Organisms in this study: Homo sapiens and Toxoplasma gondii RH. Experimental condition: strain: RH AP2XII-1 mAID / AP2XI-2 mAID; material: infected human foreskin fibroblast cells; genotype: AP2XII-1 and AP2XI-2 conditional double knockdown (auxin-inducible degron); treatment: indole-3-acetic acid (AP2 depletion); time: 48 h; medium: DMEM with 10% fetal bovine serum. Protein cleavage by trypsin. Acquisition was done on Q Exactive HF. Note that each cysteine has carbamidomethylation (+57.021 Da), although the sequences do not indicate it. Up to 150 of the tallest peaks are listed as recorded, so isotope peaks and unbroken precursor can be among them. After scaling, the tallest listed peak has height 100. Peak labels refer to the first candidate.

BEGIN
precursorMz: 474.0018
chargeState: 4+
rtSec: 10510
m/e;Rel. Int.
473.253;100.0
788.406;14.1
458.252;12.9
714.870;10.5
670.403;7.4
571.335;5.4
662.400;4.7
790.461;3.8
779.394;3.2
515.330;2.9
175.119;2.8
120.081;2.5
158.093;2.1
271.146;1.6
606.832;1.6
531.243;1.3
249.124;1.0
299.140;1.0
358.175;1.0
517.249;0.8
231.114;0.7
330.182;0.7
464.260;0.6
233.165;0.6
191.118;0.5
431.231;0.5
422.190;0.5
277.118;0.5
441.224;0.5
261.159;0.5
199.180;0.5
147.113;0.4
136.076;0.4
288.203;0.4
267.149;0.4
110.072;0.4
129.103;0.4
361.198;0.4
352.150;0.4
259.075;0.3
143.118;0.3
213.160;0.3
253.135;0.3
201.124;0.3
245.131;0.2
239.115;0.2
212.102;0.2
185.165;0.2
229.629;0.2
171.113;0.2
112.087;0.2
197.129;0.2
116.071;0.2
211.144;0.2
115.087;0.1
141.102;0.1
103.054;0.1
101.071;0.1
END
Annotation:
175.119  y1
288.203  y2
515.330  y5
662.400  y6
790.461  y8
464.260  y9(2+)
606.832  y11(2+)
714.870  y13(2+)
788.406  y14(2+)
171.113  b2
158.093  y1-17
779.394  y14-18(2+)
143.118  a2
231.114  int FT-18
249.124  int FT
110.072  H immonium
112.087  R-17 immonium
120.081  F immonium
Match: VAFFTDREHGAFGGLLR
Estimated confidence: 0.99
Close rivals: -
Molecular formula: C87H129N25O23 | Monoisotopic mass: 1891.9693 Da | Intensity explained: 27% | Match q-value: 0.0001 | Source protein: ER membrane protein complex subunit 3 (BN1205_025410, B9PHI9) | Residues: 76-92 | Species: Toxoplasma gondii | Residues whose order the peaks leave open: V1-A2, T5-D6, R7-E8, G10-A11, G13-L15